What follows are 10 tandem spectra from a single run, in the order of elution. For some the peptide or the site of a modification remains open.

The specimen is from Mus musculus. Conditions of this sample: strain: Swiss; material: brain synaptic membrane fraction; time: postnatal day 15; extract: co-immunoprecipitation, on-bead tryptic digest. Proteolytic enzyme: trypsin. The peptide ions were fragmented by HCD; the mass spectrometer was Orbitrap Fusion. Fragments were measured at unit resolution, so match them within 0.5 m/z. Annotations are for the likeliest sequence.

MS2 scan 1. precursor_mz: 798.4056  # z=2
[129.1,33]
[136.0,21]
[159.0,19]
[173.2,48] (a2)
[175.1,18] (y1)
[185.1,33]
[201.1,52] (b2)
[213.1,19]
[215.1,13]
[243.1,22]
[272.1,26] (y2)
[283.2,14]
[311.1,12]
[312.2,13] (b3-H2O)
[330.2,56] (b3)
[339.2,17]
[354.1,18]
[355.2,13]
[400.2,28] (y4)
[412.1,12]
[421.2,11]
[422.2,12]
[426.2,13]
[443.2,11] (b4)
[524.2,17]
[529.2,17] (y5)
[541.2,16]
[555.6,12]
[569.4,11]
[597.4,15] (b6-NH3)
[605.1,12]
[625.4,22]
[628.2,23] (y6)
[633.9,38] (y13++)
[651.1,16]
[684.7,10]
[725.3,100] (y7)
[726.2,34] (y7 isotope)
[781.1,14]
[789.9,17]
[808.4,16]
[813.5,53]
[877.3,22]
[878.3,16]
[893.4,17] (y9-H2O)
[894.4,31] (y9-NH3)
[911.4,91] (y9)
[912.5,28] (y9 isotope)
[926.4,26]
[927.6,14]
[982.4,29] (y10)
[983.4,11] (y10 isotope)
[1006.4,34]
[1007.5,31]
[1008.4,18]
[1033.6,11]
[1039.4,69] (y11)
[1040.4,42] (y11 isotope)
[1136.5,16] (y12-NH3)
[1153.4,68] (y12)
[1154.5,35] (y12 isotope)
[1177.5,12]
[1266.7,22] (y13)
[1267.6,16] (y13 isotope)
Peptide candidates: {"SLELNGAGEPVEGAPR": "confident"}
PTMs: none
Mass error: +1.0 ppm
Bond coverage: 12 of 15
Residues the ladder does not order: S1-L2, G8-E9, G13-A14

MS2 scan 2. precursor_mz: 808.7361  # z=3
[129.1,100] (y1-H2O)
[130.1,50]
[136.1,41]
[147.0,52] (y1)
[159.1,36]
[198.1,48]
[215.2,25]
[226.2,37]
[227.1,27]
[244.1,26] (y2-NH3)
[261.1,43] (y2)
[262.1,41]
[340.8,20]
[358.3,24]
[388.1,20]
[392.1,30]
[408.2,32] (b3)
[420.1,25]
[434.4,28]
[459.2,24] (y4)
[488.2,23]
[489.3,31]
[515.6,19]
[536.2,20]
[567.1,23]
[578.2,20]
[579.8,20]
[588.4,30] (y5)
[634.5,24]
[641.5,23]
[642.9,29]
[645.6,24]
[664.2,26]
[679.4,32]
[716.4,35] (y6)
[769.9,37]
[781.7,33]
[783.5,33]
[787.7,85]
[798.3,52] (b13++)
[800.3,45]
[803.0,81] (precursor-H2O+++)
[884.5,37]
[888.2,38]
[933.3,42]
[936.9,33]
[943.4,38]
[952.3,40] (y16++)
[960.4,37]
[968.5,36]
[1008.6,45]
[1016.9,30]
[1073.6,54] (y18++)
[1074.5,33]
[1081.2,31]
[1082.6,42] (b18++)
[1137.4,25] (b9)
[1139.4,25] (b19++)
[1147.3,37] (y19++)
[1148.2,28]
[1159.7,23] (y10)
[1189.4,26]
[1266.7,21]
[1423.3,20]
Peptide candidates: {"MM[Oxidation]EIMTREVQTNDLKEVVNK": "leaning", "MMEIM[Oxidation]TREVQTNDLKEVVNK": "doubtful"}
The peaks do not settle the modification site.

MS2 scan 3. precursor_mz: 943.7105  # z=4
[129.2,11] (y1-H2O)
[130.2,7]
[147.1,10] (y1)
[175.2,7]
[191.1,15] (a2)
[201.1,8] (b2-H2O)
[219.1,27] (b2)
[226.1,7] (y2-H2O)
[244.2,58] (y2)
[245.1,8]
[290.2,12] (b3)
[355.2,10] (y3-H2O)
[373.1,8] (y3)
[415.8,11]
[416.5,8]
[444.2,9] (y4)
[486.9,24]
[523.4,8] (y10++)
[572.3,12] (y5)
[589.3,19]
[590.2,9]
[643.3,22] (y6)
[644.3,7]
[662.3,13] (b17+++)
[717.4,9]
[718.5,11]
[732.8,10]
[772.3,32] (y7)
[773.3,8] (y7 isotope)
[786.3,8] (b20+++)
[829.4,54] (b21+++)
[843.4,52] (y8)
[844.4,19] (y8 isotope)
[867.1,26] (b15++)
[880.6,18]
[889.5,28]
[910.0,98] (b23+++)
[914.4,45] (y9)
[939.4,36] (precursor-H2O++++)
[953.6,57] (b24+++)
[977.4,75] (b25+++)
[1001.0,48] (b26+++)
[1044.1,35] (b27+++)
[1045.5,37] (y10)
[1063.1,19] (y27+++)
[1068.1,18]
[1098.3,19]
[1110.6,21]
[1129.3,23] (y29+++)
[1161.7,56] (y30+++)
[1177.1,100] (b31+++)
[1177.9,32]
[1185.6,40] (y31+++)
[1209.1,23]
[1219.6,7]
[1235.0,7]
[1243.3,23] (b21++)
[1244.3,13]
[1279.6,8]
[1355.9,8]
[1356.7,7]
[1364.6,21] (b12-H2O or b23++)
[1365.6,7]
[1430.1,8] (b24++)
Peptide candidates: {"FAAPAQPEEERRPRPHDEELEIEMAAEAQAEPK": "confident"}
PTMs: none
Mass error: +4.5 ppm
Bond coverage: 18 of 32
Residues the ladder does not order: F1-A2, A5-Q6, P7-P15, H16-D17, E18-L20, I22-E23

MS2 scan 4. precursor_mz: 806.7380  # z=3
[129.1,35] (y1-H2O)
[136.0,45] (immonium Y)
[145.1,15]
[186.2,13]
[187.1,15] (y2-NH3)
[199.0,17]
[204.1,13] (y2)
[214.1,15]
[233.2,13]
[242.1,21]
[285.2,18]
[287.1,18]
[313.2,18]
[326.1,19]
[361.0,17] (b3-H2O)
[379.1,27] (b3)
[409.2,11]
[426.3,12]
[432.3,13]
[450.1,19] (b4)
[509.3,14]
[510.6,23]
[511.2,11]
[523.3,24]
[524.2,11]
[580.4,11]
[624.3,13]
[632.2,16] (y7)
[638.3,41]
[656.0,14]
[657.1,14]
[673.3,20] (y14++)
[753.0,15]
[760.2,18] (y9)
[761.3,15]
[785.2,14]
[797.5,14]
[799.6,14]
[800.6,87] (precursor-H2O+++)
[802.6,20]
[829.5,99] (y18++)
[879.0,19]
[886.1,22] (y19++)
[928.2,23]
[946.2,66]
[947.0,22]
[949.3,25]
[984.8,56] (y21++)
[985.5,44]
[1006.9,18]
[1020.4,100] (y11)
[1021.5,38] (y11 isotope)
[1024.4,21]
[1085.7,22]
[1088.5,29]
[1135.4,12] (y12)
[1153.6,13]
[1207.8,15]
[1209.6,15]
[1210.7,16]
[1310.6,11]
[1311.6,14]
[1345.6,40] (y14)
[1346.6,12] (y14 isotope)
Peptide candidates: {"YSQAPTLPSGAPLDPYGAGSGRAGK": "fairly confident"}
PTMs: none
Mass error: -2.2 ppm
Bond coverage: 10 of 24
Residues the ladder does not order: Y1-Q3, P5-T6, P8-A11, P12-L13, P15-Y16, G17-A18, G19-A23, G24-K25

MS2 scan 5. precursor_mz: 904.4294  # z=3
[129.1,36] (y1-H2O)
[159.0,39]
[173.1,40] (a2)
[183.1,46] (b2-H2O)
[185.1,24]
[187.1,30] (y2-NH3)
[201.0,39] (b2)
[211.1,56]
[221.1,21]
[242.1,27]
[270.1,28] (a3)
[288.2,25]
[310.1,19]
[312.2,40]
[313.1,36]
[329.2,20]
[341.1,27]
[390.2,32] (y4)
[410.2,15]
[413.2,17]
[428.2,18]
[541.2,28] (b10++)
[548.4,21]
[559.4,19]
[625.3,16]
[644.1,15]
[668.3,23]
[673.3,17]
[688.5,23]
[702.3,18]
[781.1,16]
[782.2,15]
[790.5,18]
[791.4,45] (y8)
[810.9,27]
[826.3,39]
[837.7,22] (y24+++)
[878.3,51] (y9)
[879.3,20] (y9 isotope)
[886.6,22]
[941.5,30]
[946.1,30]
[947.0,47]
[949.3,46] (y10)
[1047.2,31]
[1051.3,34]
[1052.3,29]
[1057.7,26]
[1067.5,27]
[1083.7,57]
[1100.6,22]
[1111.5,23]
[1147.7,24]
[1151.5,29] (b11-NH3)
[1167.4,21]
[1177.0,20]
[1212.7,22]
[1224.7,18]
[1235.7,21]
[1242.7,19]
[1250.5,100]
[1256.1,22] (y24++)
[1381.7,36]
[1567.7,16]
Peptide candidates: {"AEPSQLDIKVSDFGQM[Oxidation]ASGMNVDAGK": "fairly confident"}
PTMs: oxidation on M16
Mass error: +3.1 ppm
Bond coverage: 6 of 25
Residues the ladder does not order: A1-E2, P3-V10, S11-M16, G19-V22, D23-K26

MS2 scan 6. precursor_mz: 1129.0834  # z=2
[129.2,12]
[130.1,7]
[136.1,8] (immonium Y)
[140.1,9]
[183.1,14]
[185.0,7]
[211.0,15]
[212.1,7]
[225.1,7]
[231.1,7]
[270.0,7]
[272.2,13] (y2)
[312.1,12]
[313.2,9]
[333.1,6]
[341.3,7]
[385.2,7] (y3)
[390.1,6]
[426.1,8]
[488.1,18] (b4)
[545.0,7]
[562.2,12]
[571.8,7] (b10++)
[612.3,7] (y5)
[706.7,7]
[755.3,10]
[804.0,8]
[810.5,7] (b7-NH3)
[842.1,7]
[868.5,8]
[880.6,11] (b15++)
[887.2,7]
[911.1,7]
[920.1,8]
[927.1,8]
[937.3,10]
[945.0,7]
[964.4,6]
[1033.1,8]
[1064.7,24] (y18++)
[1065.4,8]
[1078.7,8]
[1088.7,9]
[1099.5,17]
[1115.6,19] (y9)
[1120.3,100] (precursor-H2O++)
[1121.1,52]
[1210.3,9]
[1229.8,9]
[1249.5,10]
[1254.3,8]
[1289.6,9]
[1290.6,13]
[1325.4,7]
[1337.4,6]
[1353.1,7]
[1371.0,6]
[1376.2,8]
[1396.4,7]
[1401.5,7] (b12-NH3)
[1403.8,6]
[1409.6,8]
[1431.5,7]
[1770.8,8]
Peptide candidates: {"ESRDHTTLSDIYLNNIIPR": "fairly confident"}
PTMs: none
Mass error: +1.1 ppm
Bond coverage: 7 of 18
Residues the ladder does not order: S2-D4, H5-D10, I11-N14, P18-R19

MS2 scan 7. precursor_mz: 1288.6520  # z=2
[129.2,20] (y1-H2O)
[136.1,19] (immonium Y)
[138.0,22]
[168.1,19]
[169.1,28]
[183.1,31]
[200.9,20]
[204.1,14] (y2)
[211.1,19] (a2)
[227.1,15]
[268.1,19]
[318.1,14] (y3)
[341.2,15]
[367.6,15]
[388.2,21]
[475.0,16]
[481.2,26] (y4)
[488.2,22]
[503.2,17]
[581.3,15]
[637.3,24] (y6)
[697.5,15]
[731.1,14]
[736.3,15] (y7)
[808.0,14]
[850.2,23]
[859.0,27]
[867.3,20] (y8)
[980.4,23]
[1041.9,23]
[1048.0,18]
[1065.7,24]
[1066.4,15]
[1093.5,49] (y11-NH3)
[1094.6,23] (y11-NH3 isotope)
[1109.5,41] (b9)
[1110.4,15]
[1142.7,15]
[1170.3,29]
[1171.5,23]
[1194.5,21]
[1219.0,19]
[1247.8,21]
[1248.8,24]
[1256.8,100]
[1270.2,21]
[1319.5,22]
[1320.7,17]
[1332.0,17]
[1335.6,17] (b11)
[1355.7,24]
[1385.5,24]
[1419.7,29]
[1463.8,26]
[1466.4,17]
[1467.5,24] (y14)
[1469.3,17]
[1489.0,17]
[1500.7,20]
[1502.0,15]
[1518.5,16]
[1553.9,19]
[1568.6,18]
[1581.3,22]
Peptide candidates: {"THLRDM[Oxidation]IILPEMVGSMVGVYNGK": "tentative", "THLRDMIILPEM[Oxidation]VGSMVGVYNGK": "doubtful", "THLRDMIILPEMVGSM[Oxidation]VGVYNGK": "doubtful"}
The peaks do not settle the modification site.

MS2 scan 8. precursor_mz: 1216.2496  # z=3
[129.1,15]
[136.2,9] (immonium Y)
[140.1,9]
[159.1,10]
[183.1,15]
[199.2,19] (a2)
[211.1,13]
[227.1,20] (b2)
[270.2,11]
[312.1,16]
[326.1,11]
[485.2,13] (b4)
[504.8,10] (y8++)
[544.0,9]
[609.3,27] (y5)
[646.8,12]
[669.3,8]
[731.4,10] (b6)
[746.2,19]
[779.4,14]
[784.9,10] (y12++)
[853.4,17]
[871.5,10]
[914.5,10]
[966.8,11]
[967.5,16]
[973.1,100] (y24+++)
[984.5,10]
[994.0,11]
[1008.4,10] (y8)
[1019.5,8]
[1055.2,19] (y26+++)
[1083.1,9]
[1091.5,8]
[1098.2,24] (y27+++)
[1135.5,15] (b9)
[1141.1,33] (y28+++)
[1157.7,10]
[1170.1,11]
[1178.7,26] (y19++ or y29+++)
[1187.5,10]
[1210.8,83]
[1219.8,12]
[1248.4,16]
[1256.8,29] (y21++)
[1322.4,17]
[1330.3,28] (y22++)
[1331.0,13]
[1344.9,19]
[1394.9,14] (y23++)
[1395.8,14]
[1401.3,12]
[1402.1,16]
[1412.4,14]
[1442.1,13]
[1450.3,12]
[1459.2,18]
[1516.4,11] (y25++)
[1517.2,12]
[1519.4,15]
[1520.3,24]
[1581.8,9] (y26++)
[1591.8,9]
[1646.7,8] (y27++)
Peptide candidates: {"LLEEMDQEFGVSTLVEEEFEQRRQDLYSAR": "fairly confident"}
PTMs: none
Mass error: +0.3 ppm
Bond coverage: 11 of 29
Residues the ladder does not order: G10-E18, F19-R22, R23-D25, L26-R30

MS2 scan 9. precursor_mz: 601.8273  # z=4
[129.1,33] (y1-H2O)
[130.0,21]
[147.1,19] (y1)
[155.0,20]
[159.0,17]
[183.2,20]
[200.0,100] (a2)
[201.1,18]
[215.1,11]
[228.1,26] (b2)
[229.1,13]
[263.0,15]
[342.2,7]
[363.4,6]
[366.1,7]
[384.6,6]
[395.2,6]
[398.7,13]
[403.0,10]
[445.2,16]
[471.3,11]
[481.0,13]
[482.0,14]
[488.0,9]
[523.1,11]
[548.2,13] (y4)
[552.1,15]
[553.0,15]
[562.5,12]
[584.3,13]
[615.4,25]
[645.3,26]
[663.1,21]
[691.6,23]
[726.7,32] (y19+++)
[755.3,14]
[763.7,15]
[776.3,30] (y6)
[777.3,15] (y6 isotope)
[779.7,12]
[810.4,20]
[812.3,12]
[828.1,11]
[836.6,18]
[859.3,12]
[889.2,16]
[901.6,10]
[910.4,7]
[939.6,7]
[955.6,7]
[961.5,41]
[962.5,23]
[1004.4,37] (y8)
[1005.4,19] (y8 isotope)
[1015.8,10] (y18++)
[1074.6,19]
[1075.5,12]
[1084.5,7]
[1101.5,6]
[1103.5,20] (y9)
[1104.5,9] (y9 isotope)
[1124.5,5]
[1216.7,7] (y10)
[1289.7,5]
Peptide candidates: {"NIFSGRLTAVELVDILDHYTK": "confident"}
PTMs: none
Mass error: +0.1 ppm
Bond coverage: 8 of 20
Residues the ladder does not order: N1-I2, S4-E11, D14-I15, L16-D17, H18-T20

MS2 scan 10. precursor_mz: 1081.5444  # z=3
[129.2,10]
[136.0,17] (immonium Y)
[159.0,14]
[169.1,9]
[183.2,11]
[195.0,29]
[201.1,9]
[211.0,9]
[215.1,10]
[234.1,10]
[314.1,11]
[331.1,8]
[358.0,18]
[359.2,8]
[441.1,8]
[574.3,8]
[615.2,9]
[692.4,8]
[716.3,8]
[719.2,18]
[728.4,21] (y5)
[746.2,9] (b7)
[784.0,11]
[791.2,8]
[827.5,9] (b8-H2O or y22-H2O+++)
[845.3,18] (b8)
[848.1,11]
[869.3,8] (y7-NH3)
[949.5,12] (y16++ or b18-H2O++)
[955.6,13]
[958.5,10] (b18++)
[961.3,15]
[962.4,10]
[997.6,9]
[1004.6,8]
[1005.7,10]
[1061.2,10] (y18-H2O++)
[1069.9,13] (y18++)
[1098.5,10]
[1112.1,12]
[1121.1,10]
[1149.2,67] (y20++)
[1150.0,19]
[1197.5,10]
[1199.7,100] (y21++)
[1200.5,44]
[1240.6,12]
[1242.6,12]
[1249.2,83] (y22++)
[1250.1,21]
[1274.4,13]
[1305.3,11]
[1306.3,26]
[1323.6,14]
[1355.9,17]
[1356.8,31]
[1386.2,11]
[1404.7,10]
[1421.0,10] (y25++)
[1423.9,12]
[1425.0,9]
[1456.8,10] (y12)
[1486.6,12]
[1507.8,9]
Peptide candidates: {"SDVTETLVTGTQLSQLIEGLDRGTEYNFR": "fairly confident"}
PTMs: none
Mass error: +0.3 ppm
Bond coverage: 8 of 28
Residues the ladder does not order: S1-T4, E5-L7, G10-T11, Q12-I17, G19-T24, E25-R29